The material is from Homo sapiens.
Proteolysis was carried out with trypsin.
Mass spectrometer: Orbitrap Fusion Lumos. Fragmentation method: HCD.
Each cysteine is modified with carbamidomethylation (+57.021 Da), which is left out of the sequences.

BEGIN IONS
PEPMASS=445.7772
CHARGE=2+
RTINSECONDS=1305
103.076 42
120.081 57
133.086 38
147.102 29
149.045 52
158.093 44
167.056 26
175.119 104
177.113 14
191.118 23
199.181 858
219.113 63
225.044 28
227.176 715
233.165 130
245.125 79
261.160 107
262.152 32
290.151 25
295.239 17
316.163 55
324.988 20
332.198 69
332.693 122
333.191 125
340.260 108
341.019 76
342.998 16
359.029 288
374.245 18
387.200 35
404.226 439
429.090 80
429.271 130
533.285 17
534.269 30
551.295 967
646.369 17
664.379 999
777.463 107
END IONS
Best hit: not identified
Neutral mass: 889.540 Da